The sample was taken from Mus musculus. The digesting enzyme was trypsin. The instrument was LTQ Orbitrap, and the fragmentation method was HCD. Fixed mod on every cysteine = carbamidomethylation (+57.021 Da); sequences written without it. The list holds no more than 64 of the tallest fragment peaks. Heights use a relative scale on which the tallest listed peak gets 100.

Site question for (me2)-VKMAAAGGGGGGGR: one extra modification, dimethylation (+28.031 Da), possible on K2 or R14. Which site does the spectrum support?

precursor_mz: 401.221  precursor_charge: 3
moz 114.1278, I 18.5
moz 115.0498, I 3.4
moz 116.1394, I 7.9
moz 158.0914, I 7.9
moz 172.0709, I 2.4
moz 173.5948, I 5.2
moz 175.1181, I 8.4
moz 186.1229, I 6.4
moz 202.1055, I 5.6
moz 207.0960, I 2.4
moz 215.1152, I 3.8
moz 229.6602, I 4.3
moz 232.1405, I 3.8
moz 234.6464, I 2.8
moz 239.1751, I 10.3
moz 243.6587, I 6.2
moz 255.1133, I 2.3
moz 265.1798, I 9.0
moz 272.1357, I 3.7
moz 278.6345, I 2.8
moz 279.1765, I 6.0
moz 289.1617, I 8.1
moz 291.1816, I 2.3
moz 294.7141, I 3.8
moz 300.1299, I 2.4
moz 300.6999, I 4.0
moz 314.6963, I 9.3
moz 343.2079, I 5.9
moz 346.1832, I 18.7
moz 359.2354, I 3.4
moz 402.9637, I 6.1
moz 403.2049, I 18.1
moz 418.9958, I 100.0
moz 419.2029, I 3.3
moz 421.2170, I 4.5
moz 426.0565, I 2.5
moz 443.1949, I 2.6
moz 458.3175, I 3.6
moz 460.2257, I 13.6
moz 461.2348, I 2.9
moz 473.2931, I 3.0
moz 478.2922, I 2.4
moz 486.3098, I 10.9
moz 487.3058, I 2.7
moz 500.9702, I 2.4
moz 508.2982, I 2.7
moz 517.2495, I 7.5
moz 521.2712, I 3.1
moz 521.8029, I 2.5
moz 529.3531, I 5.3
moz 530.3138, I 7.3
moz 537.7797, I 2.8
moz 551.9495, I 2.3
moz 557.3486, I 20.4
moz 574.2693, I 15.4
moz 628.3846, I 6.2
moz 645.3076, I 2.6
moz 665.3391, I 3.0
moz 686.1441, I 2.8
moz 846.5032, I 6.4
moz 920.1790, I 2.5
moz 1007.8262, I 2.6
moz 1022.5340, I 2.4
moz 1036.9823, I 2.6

The ion evidence from y4 at 346.1832, y5 at 403.2049 and b5 at 557.3486 matches a modified K2 and not a modification on R14. Modification site K2, peptide (me2)-VK(me2)MAAAGGGGGGGR.

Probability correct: 90%
Fragment ions: 557.3486 -> b5 | 346.1832 -> y4 | 403.2049 -> y5 | 574.2693 -> y8 | 460.2257 -> y6 | 486.3098 -> b4 | 314.6963 -> b6^2 | 175.1181 -> y1 | 289.1617 -> y3 | 158.0914 -> y1-NH3 | 517.2495 -> y7 | 243.6587 -> b4^2 | 628.3846 -> b6 | 279.1765 -> b5^2 | 343.2079 -> b7^2 | 202.1055 -> y5^2 | 529.3531 -> a5 | 173.5948 -> y4^2 | 215.1152 -> y2-NH3 | 232.1405 -> y2 | 272.1357 -> y3-NH3 | 458.3175 -> a4 | 115.0498 -> int(GG) | 537.7797 -> y13^2 | 443.1949 -> y6-NH3 | 645.3076 -> y9 | 172.0709 -> int(GGG)